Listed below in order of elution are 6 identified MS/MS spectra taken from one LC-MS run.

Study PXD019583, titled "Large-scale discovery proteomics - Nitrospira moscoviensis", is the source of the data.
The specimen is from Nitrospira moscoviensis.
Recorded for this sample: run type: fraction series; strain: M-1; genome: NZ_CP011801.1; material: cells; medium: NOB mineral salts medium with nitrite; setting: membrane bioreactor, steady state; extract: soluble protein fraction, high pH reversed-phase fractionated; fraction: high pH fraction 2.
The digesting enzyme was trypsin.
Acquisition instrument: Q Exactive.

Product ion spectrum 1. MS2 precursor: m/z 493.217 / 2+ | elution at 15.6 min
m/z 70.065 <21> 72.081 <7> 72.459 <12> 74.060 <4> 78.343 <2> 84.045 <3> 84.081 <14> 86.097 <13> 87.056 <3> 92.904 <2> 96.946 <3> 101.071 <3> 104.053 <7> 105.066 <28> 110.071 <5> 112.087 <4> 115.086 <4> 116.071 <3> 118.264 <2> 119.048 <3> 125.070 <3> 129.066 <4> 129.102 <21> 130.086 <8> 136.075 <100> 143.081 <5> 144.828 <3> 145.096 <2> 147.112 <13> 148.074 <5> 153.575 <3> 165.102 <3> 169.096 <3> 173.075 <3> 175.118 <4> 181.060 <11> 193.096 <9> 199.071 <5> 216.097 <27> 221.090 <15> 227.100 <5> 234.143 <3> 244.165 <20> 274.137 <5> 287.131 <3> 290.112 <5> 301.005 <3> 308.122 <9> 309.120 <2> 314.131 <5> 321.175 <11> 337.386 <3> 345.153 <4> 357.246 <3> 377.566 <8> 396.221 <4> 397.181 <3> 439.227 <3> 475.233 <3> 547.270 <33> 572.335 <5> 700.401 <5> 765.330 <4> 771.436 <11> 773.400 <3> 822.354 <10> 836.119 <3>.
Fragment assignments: 147.11 (y1 +K), 234.14 (y2 +S), 321.18 (y3 +S), 547.27 (y5 +PE), 274.14 (y5++), 765.33 (y7 +SM), 822.35 (y8 +G), 221.09 (b2 +YG), 308.12 (b3 +S), 129.10 (y1-H2O), 130.09 (y1-NH3), 290.11 (b3-H2O), 193.10 (a2), 227.10 (PE internal), 314.13 (PES internal), 70.07 (immonium P), 84.05 (immonium E-H2O), 84.08 (immonium K-NH3), 104.05 (immonium M), 136.08 (immonium Y)
Call: YGSMPESSK, probability 0.99
Modified residues: none; Bonds covered: 7 of 8; Organism: Nitrospira moscoviensis

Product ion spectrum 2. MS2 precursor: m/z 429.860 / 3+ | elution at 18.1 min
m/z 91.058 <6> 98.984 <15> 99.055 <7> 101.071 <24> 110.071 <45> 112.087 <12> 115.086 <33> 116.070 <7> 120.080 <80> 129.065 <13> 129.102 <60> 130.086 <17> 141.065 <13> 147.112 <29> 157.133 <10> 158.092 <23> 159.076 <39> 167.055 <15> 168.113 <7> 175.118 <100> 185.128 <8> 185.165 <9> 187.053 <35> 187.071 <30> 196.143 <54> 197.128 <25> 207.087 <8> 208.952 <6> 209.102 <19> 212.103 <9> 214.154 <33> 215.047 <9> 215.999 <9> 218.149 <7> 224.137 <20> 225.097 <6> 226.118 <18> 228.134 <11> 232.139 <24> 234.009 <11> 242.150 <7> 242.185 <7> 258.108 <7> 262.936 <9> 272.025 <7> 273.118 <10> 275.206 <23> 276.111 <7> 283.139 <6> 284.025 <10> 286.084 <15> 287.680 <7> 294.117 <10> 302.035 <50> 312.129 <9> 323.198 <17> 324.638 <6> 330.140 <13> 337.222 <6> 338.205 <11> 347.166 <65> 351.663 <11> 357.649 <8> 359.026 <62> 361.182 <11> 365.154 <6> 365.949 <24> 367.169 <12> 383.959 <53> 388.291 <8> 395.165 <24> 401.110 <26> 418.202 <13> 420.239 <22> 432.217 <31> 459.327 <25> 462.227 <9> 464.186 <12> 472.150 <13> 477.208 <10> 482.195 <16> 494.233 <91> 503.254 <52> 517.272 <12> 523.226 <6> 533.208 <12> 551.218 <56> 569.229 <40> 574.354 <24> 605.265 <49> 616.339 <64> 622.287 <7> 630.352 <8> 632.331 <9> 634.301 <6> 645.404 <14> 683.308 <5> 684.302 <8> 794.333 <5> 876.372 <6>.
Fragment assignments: 175.12 (y1 +R), 347.17 (y3 +GD), 494.23 (y4 +F), 622.29 (y5 +Q), 187.07 (b2 +DA), 258.11 (b3 +A), 395.17 (b4 +H), 482.20 (b5 +S), 569.23 (b6 +S), 794.33 (b8 +PQ), 158.09 (y1-NH3), 273.12 (y2-NH3), 330.14 (y3-NH3), 477.21 (y4-NH3), 605.27 (y5-NH3), 351.66 (y6-NH3++), 876.37 (y8-NH3), 464.19 (b5-H2O), 551.22 (b6-H2O), 276.11 (b6-H2O++), 324.64 (b7-H2O++), 159.08 (a2), 367.17 (a4), 294.12 (HSS-H2O internal), 312.13 (HSS internal), 101.07 (immonium Q), 110.07 (immonium H), 112.09 (immonium R-NH3), 120.08 (immonium F)
Call: DAAHSSPQFGDR, probability 0.99
Modified residues: none; Bonds covered: 9 of 11; Organism: Nitrospira moscoviensis

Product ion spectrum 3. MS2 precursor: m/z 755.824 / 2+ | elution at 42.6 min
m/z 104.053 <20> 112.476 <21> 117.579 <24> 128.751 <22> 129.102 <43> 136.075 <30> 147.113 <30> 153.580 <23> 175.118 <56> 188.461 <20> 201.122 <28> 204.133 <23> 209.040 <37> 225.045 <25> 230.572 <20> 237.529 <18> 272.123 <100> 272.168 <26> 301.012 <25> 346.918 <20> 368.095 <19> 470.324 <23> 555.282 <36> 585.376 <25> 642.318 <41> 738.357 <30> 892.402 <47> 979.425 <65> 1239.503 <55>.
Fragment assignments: 175.12 (y1 +R), 555.28 (y5), 642.32 (y6 +S), 892.40 (y8 +SY), 272.12 (b3 +DGV), 104.05 (immonium M), 136.08 (immonium Y)
Call: DGVMESSYSGPPER, probability 0.90
Modified residues: none; Bonds covered: 5 of 13; Organism: Nitrospira moscoviensis

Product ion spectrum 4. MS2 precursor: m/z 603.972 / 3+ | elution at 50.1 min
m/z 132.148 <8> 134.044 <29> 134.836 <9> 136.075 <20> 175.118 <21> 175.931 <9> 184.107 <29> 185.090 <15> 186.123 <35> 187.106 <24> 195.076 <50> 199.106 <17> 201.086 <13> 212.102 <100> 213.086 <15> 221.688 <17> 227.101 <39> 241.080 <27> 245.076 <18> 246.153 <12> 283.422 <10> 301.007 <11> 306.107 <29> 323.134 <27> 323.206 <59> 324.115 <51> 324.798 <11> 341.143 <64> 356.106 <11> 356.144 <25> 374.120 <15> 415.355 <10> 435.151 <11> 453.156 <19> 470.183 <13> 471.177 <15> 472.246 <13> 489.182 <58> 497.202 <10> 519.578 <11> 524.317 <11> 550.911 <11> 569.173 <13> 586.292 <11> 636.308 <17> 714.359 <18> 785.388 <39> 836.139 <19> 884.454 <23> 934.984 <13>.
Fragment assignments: 175.12 (y1 +R), 246.15 (y2 +A), 472.25 (y4 +PE), 586.29 (y5 +N), 714.36 (y6 +Q), 785.39 (y7 +A), 884.45 (y8 +V), 497.20 (b5-NH3), 186.12 (a2)
Call: NVQDGEAIVVAQNPEAR, probability 0.90
Modified residues: none; Bonds covered: 7 of 16; Organism: Nitrospira moscoviensis

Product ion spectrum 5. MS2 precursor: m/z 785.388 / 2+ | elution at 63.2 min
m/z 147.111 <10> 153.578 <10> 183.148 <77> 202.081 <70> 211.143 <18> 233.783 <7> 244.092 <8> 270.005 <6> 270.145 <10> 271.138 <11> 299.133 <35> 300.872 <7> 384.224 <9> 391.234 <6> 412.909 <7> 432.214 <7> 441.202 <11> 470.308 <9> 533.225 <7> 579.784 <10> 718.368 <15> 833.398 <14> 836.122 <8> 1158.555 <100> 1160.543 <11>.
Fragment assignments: 718.37 (y6), 833.40 (y7 +D), 1158.56 (y10 +PLD), 579.78 (y10++), 202.08 (b2 +SN), 299.13 (b3 +P), 271.14 (a3), 183.15 (PI-CO internal), 211.14 (PI internal)
Call: SNPIPLDDLTAEER, probability 0.90
Modified residues: none; Bonds covered: 5 of 13; Organism: Nitrospira moscoviensis

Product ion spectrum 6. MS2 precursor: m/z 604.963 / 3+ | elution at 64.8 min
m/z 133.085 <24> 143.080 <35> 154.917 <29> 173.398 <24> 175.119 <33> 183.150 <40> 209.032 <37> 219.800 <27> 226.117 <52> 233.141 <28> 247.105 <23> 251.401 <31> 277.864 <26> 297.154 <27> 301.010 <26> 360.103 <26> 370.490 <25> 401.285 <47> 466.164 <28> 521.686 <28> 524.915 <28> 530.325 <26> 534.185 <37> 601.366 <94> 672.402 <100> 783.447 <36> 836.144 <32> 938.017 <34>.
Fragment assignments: 175.12 (y1 +R), 401.29 (y3 +LL), 530.33 (y4 +E), 601.37 (y5 +A), 672.40 (y6 +A), 143.08 (b2 +AA), 534.19 (b5 +DM(ox)E), 226.12 (PQ internal), 297.15 (PQA internal)
Call: AADM(ox)EPIGDPQAAELLR, probability 0.90
Modified residues: oxidation on M4; Bonds covered: 7 of 16; Organism: Nitrospira moscoviensis